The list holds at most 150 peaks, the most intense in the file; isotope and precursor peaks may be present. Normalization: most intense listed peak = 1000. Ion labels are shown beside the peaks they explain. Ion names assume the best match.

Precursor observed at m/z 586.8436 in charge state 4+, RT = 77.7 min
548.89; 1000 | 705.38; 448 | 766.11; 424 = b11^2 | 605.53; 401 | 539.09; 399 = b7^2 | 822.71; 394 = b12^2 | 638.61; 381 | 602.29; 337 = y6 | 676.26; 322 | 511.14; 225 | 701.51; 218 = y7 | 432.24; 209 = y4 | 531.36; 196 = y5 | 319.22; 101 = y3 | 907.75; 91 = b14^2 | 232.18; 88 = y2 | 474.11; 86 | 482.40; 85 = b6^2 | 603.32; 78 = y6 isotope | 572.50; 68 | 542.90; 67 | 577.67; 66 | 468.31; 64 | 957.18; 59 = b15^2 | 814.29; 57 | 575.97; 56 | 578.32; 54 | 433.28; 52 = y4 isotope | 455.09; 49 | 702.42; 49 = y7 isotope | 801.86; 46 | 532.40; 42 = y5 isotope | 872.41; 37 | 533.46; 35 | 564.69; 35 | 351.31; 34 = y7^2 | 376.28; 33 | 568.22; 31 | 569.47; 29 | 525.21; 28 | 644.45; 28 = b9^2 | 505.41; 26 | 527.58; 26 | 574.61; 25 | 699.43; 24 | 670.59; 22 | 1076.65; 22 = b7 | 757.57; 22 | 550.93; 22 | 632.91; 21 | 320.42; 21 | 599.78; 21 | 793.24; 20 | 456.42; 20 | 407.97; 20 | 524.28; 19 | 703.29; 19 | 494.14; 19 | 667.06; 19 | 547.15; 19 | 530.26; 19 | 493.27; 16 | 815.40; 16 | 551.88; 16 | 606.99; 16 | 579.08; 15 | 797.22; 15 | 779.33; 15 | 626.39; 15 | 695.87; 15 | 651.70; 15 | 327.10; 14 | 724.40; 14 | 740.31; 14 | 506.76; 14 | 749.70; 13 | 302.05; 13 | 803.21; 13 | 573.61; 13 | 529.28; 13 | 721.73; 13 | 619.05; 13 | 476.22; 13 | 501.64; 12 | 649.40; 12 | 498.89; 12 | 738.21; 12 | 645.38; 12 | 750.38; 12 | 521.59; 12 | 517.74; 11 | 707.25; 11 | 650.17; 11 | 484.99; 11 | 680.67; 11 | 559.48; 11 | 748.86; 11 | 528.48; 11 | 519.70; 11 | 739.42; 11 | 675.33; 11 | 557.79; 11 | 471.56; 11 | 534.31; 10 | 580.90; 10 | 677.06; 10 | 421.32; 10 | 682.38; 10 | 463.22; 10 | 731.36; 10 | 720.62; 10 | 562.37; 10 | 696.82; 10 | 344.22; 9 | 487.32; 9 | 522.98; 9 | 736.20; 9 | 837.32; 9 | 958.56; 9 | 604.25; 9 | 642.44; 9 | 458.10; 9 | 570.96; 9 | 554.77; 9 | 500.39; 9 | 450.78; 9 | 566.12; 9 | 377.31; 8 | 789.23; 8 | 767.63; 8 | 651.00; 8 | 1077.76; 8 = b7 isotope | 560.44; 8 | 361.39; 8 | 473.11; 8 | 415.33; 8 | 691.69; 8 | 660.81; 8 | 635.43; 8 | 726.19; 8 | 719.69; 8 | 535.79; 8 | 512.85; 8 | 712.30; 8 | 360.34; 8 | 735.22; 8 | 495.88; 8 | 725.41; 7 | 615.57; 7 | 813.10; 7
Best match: (tmt)-IHQIELIPNDQLVAVISGR
Conf.: 0.99
Modified residues: a TMT 6/10/11-plex tag on the N-terminus
Molecular formula: C102[13C]4H179N28[15N]O30
Monoisotopic mass: 2343.3477 Da
Precursor mass error: -1.0 ppm
Explained intensity: 37%
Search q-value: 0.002
Taxon: Homo sapiens

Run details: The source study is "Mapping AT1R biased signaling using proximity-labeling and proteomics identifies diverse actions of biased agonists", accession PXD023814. Sample organism: Homo sapiens. Experimental condition: material: cells (streptavidin-enriched proximity-labeled proteins); genotype: doxycycline-inducible AT1R-APEX overexpression; extract: biotin-streptavidin enrichment; method: TMT multiplexed labeling, Orbitrap. Digestion: trypsin. Fragment ions were generated by CID. Fragment masses are of low resolution, good to about 0.5 m/z.